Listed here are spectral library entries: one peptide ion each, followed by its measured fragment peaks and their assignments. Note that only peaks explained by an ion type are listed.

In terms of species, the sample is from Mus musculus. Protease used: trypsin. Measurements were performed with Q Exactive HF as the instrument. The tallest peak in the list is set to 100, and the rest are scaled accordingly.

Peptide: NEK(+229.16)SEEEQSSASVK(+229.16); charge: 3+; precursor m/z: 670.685
216.098 12 a2
226.082 12 b2-H2O
230.170 100 intact tag
244.093 11 b2
376.276 85 y1
475.344 31 y2
556.329 7 internal EK(+229.16)S-H2O
562.376 54 y3
573.356 5 a3
574.339 8 internal EK(+229.16)S
584.324 6 b3-NH3
601.350 19 b3
633.413 27 y4
660.387 6 a4
688.383 7 b4
703.380 7 internal EK(+229.16)SE
720.445 26 y5
789.430 8 a5
807.477 20 y6
817.425 21 b5
918.475 6 a6
946.468 14 b6
1047.515 6 a7
1075.510 9 b7
ID confidence: firm

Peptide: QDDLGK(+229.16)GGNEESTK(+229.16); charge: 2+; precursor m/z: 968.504
226.082 1 b2-H2O
227.066 2 b2-NH3
230.170 100 intact tag
341.109 7 b3-H2O
342.093 5 b3-NH3
359.119 7 b3
376.275 19 y1
477.324 10 y2
528.371 2 internal LGK(+229.16)
564.355 20 y3
693.397 11 y4
704.397 2 y9++
732.906 5 y10++
733.408 5 y10++ iso1
789.449 5 y11++
789.951 8 y11++ iso1
804.430 2 y5-H2O
822.440 5 y5
846.961 7 y12++
858.488 2 a6
886.482 6 b6
936.485 2 y6
943.503 2 b7
959.495 3 precursor-H2O++
993.504 2 y7
1000.526 2 b8
1032.517 4 y8-H2O
1050.527 13 y8
1097.548 2 b9-NH3
1372.654 2 b11
1373.658 2 b11 iso1
ID confidence: firm